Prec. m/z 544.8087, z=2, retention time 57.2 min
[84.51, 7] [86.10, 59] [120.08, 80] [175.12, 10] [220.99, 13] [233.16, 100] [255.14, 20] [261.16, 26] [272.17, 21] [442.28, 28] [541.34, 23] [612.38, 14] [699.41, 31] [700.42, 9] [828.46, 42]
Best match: FIESAVAVPR
Reliability: 99%
Runners-up: none in contention
Modifications: none; Molecular formula: C50H81N13O14; Precursor mass error: +0.2 ppm; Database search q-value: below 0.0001; Protein match: D-alanine--D-alanyl carrier protein ligase (dltA, Q04HZ7); Measured neutral mass: 1087.603 Da; Order taken from the database: F1-I2, A7-V8
Fragment matches:
Imm-L/I 86.10
Imm-F 120.08
y1 175.12
a2 233.16
y2-17 255.14
b2 261.16
y2 272.17
y4 442.28
y5 541.34
y6 612.38
y7 699.41
y8 828.46

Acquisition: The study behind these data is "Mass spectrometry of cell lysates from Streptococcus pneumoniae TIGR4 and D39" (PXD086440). Species listed for the study: Streptococcus pneumoniae TIGR4 and Streptococcus pneumoniae D39. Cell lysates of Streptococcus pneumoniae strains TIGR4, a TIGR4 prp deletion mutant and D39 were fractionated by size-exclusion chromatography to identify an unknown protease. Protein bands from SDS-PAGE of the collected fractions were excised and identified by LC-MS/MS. Recorded for this sample: strain: D39; genotype: wild type; material: cell lysate; extract: size-exclusion fractions 4-5, >10 kDa, SDS-PAGE band. Proteins were subjected to digestion with trypsin. Data acquired on Q Exactive HF.